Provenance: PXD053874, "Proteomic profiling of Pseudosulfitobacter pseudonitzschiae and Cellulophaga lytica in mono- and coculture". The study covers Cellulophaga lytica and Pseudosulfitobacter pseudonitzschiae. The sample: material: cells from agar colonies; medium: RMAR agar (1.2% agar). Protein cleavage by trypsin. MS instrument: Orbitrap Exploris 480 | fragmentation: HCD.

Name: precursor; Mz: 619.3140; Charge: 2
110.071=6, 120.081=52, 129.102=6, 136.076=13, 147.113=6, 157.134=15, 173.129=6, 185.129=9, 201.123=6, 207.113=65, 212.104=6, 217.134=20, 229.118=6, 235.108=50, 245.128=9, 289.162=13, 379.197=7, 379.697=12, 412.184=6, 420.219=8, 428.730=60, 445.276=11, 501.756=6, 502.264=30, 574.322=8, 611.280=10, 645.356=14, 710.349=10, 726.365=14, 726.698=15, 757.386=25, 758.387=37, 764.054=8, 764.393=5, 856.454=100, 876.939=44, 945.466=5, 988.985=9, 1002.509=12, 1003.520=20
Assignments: 120.081 -> imm F, 129.102 -> y1-H2O, 147.113 -> y1, 207.113 -> a2, 212.104 -> PN internal, 217.134 -> FP-CO internal, 235.108 -> b2, 245.128 -> FP internal, 412.184 -> PNAE internal, 420.219 -> y8-NH3++, 428.730 -> y8++, 445.276 -> y4, 502.264 -> y9++, 574.322 -> y5, 611.280 -> PNAEAQ internal, 645.356 -> y6, 856.454 -> y8, 1003.520 -> y9
Leading candidate: SFFPNAEAQVK
Conf.: near certain
PTMs: none | Formula: C57H84N14O17 | Cleavages seen: 6 of 10 | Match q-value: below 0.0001 | Source protein: N-acetylglucosamine kinase (Celly_2599, F0R9S1) | Protein positions: 84-94 | Taxon: Cellulophaga lytica